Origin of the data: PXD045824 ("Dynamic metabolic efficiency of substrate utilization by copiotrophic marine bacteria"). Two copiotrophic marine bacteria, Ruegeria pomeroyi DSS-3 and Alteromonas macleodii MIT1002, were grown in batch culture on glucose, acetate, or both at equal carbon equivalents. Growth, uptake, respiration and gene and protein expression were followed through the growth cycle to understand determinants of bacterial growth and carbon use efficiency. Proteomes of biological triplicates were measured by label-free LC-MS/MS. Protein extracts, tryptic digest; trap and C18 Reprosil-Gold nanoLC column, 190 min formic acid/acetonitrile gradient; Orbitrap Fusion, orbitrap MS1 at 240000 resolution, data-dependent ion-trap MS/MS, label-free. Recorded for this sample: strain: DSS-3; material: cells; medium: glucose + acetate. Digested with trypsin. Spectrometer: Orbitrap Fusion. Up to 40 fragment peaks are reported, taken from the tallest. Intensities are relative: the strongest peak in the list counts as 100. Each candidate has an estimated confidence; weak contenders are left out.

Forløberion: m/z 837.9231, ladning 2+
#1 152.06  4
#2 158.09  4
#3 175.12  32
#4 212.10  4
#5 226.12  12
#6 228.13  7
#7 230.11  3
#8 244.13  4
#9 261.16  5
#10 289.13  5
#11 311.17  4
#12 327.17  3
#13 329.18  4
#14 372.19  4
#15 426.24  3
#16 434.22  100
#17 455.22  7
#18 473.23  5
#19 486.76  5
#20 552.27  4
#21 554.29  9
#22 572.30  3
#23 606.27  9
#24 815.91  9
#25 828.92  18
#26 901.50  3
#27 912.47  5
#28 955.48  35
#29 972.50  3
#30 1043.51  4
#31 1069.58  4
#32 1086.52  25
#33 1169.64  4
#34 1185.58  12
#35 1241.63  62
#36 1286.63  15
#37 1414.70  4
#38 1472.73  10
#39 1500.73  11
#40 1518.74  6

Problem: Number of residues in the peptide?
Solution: 16 residues in total.

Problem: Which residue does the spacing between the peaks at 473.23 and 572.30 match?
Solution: It works out to 99.07, which fits valine (V) (residue mass 99.07).

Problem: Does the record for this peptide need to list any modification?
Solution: No, none.

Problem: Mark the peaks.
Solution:
175.12 → y1 +R
434.22 → y4 +GAM
606.27 → y6 +GD
972.50 → y9 +PLR
486.76 → y9^2
552.27 → y10^2 +M
244.13 → b3 +GSV
372.19 → b4 +Q
473.23 → b5 +T
572.30 → b6 +V
1069.58 → b10
1241.63 → b12 +GD
1500.73 → b15 +GAM
158.09 → y1-NH3
289.13 → y2-NH3
955.48 → y9-NH3
1086.52 → y10-NH3
1185.58 → y11-NH3
1286.63 → y12-NH3
1414.70 → y13-NH3
226.12 → b3-H2O
455.22 → b5-H2O
554.29 → b6-H2O
1472.73 → a15
828.92 → precursor-H2O^2
212.10 → int. QT-H2O
228.13 → int. VQ
230.11 → int. QT
311.17 → int. VQT-H2O
329.18 → int. VQT

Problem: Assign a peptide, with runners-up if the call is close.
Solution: GSVQTVMPLRGDGAMR
Certainty: 0.99

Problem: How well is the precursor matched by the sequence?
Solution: The expected m/z is 837.9243, making the error -1.5 ppm.

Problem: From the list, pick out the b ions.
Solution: b3, b4, b5, b6, b10, b12 and b15.